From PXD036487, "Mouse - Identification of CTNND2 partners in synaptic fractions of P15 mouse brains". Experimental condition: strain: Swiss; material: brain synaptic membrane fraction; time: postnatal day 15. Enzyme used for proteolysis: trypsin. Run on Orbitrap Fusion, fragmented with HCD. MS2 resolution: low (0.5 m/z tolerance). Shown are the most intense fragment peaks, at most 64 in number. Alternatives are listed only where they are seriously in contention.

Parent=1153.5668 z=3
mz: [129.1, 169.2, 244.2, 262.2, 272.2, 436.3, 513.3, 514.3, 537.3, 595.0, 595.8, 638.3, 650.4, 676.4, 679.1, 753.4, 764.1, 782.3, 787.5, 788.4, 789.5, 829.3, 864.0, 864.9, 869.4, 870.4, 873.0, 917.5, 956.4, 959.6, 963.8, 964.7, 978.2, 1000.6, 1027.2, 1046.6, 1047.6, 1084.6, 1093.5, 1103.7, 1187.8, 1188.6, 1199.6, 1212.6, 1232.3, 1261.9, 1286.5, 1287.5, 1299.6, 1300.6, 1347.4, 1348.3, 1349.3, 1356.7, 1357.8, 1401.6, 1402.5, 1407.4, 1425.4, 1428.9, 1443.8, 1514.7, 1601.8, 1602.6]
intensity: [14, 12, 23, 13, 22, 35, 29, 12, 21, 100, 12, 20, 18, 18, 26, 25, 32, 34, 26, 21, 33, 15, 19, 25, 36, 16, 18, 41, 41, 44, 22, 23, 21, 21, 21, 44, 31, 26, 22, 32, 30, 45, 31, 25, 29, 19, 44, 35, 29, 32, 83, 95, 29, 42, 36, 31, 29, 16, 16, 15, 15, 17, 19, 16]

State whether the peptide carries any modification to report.
No, there is none to report.

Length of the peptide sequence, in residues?
The peptide is 34 residues long.

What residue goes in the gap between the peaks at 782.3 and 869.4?
The difference is 87.1, which corresponds to serine (S), residue mass 87.0.

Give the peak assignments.
y2 +SR at 262.2 | y4 +SS at 436.3 | y5 +T at 537.3 | y6 +T at 638.3 | y8 +GS at 782.3 | y9 +S at 869.4 | y10 +S at 956.4 | y11 +Q at 1084.6 | y12 +D at 1199.6 | y13 +S at 1286.5 | y14 +D at 1401.6 | y15 +L at 1514.7 | y16 +S at 1601.8 | b2 +RS at 244.2 | b5 +LGV at 513.3 | b6 +Y at 676.4 | b7 +L at 789.5 | b8 +Q at 917.5 | b9 +E at 1046.6 | b10 +G at 1103.7 | b12 +PV at 1299.6 | b12++ at 650.4 | b13 +G at 1356.7 | b13++ at 679.1 | b14 +S at 1443.8 | b16++ +TL at 829.3 | b17++ +S at 873.0 | b17-H2O++ at 864.0 | a1 at 129.1 | b5 iso1 at 514.3 | y9 iso1 at 870.4 | b9 iso1 at 1047.6 | y13 iso1 at 1287.5 | b13 iso1 at 1357.8 | y14 iso1 at 1402.5 | y16 iso1 at 1602.6

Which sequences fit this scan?
RSLGVYLQEGPVGSTLSLSLDSDQSSGSTTSSSR - confident, 99%

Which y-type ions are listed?
y2, y4, y5, y6, y8, y9, y10, y11, y12, y13, y14, y15 and y16.

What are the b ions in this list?
b2, b5, b6, b7, b8, b9, b10, b12, b13, b14, b16 and b17.

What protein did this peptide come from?
Myotubularin-related protein 5 (Sbf1, Q6ZPE2), residues 1707 to 1740.

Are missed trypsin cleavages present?
Yes; the enzyme missed 1, after R1.